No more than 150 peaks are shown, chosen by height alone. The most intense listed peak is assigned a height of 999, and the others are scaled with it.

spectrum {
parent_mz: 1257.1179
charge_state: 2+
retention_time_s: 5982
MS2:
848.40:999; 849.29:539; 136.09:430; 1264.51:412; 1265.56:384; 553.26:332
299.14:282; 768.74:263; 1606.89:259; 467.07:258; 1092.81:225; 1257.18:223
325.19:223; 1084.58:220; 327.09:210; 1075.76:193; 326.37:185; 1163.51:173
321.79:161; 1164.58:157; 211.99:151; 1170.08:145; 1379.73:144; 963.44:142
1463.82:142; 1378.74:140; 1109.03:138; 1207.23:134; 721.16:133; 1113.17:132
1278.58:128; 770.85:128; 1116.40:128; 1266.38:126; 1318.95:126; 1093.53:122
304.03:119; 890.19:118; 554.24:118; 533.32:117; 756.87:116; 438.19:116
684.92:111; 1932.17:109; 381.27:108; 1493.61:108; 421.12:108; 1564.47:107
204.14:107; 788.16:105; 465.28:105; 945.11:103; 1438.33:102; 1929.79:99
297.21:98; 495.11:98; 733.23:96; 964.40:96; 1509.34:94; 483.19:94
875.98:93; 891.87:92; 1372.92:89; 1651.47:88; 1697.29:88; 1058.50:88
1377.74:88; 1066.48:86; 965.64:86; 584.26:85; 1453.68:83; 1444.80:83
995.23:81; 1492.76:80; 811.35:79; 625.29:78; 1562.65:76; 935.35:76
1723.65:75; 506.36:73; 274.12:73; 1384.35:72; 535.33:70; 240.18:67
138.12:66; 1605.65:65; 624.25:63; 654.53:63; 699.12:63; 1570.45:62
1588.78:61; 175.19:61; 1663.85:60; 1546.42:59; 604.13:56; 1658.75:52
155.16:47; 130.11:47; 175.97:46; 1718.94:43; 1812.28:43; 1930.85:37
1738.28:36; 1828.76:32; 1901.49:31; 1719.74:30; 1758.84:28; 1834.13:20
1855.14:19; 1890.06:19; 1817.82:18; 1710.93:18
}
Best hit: YYVSAPNILDITAEDPSENFVR
Confidence in the match: 0.99
Other possibilities: none in contention
Error: +3.6 ppm
Bonds covered: 14 of 21
Order not shown by the fragments: V3-A5, P6-N7, A13-E14, P16-E18
Fragment annotation: 175.19 -> y1 | 274.12 -> y2 | 421.12 -> y3 | 535.33 -> y4 | 848.40 -> y7 | 963.44 -> y8 | 1163.51 -> y10 | 1264.51 -> y11 | 1377.74 -> y12 | 1492.76 -> y13 | 1605.65 -> y14 | 1718.94 -> y15 | 1929.79 -> y17 | 327.09 -> b2 | 584.26 -> b5 | 1588.78 -> y14-NH3 | 495.11 -> b4-H2O | 299.14 -> a2 | 849.29 -> y7 iso1 | 964.40 -> y8 iso1 | 1164.58 -> y10 iso1 | 1265.56 -> y11 iso1 | 1930.85 -> y17 iso1

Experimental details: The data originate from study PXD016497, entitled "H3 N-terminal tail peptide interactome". organism=Xenopus laevis. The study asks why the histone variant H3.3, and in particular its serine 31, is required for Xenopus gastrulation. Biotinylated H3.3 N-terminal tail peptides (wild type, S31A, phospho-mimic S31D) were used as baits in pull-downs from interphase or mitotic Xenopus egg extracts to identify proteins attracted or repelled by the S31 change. The sample: material: egg extract; extract: biotinylated H3.3 N-terminal tail peptide pull-down, streptavidin beads. Enzymatic digestion was performed using trypsin. The fragmentation method was HCD, and the measurements were made on Orbitrap Fusion. Fragments were measured at unit resolution, so match them within 0.5 m/z.